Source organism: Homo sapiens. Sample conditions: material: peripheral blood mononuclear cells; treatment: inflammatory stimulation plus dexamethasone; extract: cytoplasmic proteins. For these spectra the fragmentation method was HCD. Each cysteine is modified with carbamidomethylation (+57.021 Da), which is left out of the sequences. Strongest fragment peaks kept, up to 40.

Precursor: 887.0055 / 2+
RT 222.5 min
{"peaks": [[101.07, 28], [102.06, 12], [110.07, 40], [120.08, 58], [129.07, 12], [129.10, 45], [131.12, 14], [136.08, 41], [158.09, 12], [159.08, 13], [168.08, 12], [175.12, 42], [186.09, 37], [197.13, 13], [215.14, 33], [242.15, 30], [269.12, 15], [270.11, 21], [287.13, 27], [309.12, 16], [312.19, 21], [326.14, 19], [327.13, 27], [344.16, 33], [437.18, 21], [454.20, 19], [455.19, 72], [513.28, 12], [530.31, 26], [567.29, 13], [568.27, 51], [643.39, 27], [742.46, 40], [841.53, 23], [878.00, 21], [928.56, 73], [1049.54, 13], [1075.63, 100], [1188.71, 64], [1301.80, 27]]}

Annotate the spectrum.
101.07 (a_1), 120.08 (imm. F), 158.09 (a_2), 159.08 (internal GT), 168.08 (b_2-H2O), 175.12 (y_1), 186.09 (b_2), 242.15 (internal QL), 269.12 (b_3-H2O), 270.11 (b_3-NH3), 287.13 (b_3), 326.14 (b_4-H2O), 327.13 (b_4-NH3), 344.16 (b_4), 454.20 (b_5-H2O), 455.19 (b_5-NH3), 513.28 (y_4-NH3), 530.31 (y_4), 567.29 (b_6-H2O), 568.27 (b_6-NH3), 643.39 (y_5), 742.46 (y_6), 841.53 (y_7), 878.00 (parent-H2O++), 928.56 (y_8), 1075.63 (y_9), 1188.71 (y_10), 1301.80 (y_11)

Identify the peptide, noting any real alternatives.
- QGTGQLLFSVVINQLR | very high, 99%